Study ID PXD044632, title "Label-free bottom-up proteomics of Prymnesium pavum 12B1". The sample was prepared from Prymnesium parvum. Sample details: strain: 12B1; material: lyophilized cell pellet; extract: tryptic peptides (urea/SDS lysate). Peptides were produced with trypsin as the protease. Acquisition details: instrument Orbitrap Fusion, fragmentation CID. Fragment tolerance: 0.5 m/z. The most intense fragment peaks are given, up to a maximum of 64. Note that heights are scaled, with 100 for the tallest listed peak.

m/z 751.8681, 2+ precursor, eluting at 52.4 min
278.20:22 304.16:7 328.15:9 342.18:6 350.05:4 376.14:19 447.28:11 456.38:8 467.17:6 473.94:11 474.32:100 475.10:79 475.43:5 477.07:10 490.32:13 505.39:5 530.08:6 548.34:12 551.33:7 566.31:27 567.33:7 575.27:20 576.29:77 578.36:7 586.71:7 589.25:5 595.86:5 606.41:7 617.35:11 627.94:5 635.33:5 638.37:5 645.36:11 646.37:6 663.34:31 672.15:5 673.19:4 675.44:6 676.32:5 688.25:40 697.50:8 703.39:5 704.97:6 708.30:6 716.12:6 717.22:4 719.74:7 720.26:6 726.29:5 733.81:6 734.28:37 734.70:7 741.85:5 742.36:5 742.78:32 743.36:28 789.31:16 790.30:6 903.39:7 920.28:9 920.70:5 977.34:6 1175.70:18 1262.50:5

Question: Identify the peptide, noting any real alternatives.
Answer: QLAGNVMNGQSVER
Certainty: 99%

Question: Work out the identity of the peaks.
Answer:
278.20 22 ?
304.16 7 y2
328.15 9 ?
342.18 6 a4
350.05 4 ?
376.14 19 ?
447.28 11 ?
456.38 8 ?
467.17 6 b5-NH3
473.94 11 ?
474.32 100 ?
475.10 79 ?
475.43 5 ?
477.07 10 ?
490.32 13 y4
505.39 5 ?
530.08 6 ?
548.34 12 ?
551.33 7 ?
566.31 27 b6-NH3
567.33 7 ?
575.27 20 ?
576.29 77 ?
578.36 7 ?
586.71 7 ?
589.25 5 ?
595.86 5 y11 2+
606.41 7 ?
617.35 11 ?
627.94 5 ?
635.33 5 ?
638.37 5 ?
645.36 11 ?
646.37 6 ?
663.34 31 ?
672.15 5 ?
673.19 4 ?
675.44 6 y6
676.32 5 ?
688.25 40 y13 2+
697.50 8 ?
703.39 5 ?
704.97 6 ?
708.30 6 ?
716.12 6 ?
717.22 4 ?
719.74 7 ?
720.26 6 ?
726.29 5 ?
733.81 6 ?
734.28 37 ?
734.70 7 ?
741.85 5 ?
742.36 5 ?
742.78 32 parent-H2O 2+
743.36 28 ?
789.31 16 y7
790.30 6 y7 M+1
903.39 7 y8-NH3
920.28 9 y8
920.70 5 ?
977.34 6 ?
1175.70 18 ?
1262.50 5 ?

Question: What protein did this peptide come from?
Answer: U-box domain-containing protein (AB1Y20_007261, A0AB34IVL7), residues 2308 to 2321.

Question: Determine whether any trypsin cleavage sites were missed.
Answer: No missed sites.

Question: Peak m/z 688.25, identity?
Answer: The peak at m/z 688.25 comes from y13 2+, that is, the last 13 residues (LAGNVMNGQSVER), charge 2+.

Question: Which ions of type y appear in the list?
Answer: y2, y4, y6, y7, y8, y11 and y13.